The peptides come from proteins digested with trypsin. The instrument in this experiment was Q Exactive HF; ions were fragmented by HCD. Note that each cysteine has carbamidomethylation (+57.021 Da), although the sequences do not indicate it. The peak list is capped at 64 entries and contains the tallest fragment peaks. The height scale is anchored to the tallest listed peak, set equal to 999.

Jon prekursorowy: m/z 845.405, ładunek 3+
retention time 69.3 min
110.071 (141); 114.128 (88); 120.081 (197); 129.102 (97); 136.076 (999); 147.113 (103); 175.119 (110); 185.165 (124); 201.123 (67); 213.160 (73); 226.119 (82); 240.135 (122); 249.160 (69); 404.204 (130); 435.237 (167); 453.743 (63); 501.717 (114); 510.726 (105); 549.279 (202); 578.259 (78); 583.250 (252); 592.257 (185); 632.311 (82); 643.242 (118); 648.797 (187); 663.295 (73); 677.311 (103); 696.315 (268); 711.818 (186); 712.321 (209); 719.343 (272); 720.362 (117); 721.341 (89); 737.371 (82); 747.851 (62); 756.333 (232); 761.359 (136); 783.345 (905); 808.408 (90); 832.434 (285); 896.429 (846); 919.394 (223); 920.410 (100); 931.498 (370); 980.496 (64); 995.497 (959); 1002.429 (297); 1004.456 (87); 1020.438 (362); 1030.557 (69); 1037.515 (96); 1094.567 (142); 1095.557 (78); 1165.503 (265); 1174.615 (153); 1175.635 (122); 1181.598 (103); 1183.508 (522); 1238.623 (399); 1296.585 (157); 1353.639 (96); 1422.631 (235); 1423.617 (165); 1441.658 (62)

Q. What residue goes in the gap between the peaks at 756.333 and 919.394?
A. The two peaks differ by 163.061; this matches tyrosine (Y), residue mass 163.063.

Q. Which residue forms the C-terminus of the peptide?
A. Arginine, symbol R.

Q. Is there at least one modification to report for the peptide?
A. Yes; oxidation on M17.

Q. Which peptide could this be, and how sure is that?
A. FDHNEIYTYIGSVVISM[Oxidation]NPYR (confident)

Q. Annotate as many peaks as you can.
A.
| m/z | ion |
|---|---|
| 175.12 | y1 +R |
| 435.24 | y3 +PY |
| 549.28 | y4 +N |
| 696.32 | y5 +M[Oxidation] |
| 783.35 | y6 +S |
| 896.43 | y7 +I |
| 995.50 | y8 +V |
| 1094.57 | y9 +V |
| 1181.60 | y10 +S |
| 1238.62 | y11 +G |
| 808.41 | y14++ +TYI |
| 643.24 | b5 |
| 756.33 | b6 +I |
| 919.39 | b7 +Y |
| 1020.44 | b8 +T |
| 510.73 | b8++ |
| 1183.51 | b9 +Y |
| 592.26 | b9++ |
| 1296.59 | b10 +I |
| 648.80 | b10++ |
| 677.31 | b11++ +G |
| 632.31 | y5-CH4SO |
| 719.34 | y6-CH4SO |
| 832.43 | y7-CH4SO |
| 931.50 | y8-CH4SO |
| 1174.62 | y11-CH4SO |
| 1002.43 | b8-H2O |
| 501.72 | b8-H2O++ |
| 1165.50 | b9-H2O |
| 583.25 | b9-H2O++ |
| 1422.63 | b12-H2O |
| 1423.62 | b12-NH3 |
| 711.82 | b12-H2O++ |
| 712.32 | b12-NH3++ |
| 761.36 | b13-H2O++ |
| 185.17 | internal VI-CO |
| 201.12 | internal IS |
| 213.16 | internal VI |
| 110.07 | imm(H) |
| 120.08 | imm(F) |
| 136.08 | imm(Y) |

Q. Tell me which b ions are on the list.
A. b5, b6, b7, b8, b9, b10 and b11.